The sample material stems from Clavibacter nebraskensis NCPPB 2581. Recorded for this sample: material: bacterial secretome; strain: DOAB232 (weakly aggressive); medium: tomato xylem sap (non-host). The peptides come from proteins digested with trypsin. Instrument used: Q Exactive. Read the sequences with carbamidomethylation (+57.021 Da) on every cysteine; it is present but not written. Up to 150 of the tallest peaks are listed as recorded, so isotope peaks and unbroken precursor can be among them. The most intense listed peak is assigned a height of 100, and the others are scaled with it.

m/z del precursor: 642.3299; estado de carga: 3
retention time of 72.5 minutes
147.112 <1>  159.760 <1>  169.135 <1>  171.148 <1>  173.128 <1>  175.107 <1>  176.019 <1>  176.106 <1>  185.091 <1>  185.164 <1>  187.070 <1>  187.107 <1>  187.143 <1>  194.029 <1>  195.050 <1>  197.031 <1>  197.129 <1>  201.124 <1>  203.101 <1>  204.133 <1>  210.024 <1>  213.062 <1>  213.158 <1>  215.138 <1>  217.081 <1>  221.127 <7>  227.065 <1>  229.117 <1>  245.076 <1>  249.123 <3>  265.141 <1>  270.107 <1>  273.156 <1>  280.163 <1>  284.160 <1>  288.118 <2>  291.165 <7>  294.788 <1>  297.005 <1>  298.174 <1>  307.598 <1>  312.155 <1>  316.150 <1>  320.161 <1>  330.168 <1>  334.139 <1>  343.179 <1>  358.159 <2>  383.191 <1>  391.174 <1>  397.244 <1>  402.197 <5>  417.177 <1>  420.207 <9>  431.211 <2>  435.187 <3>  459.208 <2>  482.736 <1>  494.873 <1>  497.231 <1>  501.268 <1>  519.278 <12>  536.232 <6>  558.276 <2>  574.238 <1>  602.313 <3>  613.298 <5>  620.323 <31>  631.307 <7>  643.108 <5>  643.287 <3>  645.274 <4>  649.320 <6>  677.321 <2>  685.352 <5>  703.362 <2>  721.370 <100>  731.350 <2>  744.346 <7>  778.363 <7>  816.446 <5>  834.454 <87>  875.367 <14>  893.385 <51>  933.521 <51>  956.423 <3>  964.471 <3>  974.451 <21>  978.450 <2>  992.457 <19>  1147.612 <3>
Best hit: TFADTLEDVVITTVESGK 99%
PTMs: none | Formula: C84H137N19O32 | Calculated monoisotopic mass: 1923.9677 Da | Error: +0.1 ppm | Matched intensity: 90% | Cleavages seen: 16 of 17 | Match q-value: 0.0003 | Protein: Isocitrate dehydrogenase [NADP] (icdA, A0AAI8ZJD1) | Protein's organism: Clavibacter nebraskensis | Order not fixed by the main ion series: T1-F2
Ions assigned: y1 147.112; int TV-CO 173.128; int TT-CO 175.107; int TT-H2O 185.091; int VI-CO 185.164; int AD 187.070; y2-NH3 187.107; int TL-CO 187.143; int TL-H2O 197.129; int TV 201.124; int TT 203.101; y2 204.133; int VI 213.158; int TL 215.138; int DT 217.081; a2 221.127; int ED-H2O 227.065; int VE 229.117; int ED 245.076; b2 249.123; int ADT-H2O 270.107; y3-H2O 273.156; int ADT 288.118; y3 291.165; int VES 316.150; b3 320.161; int FAD 334.139; int LED 358.159; y4-H2O 402.197; b4-H2O 417.177; y4 420.207; int TTVE 431.211; b4 435.187; int DTLE 459.208; y5-H2O 501.268; y5 519.278; b5 536.232; y6-H2O 602.313; y6 620.323; b6-H2O 631.307; b6 649.320; y7-H2O 703.362; y7 721.370; b7 778.363; y8-H2O 816.446; y8 834.454; b8-H2O 875.367; b8 893.385; y9 933.521; b9-H2O 974.451; b9 992.457; y11 1147.612